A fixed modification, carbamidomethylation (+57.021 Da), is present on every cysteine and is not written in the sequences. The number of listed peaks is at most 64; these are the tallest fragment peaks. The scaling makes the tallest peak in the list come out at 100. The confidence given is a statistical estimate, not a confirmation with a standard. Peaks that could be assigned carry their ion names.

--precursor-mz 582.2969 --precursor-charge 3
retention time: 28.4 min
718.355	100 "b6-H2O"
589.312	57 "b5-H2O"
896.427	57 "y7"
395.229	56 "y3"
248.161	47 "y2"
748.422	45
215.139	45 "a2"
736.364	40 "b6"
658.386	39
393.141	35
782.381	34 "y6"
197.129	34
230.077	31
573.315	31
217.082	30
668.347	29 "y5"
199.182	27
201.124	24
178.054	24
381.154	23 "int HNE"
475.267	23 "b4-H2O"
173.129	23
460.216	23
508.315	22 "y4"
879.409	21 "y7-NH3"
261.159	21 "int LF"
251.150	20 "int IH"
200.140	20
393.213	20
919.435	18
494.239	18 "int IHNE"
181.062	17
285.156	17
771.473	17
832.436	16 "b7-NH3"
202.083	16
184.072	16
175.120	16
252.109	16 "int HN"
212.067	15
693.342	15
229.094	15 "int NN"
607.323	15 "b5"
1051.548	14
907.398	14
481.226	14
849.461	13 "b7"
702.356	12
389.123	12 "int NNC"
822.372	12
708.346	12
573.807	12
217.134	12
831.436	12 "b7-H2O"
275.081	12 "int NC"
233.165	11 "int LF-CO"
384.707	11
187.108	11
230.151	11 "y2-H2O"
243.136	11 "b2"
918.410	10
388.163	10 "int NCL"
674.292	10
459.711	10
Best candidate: ELIHNEINNCLFTK
Confidence: 99%
Modified residues: only the fixed ones
Bonds covered: 9 of 13
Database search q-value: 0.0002
Measured neutral mass: 1743.869 Da

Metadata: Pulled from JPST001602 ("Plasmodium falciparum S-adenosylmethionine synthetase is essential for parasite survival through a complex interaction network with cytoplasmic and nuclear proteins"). Digestion protease: trypsin. Which fragmentation method? HCD.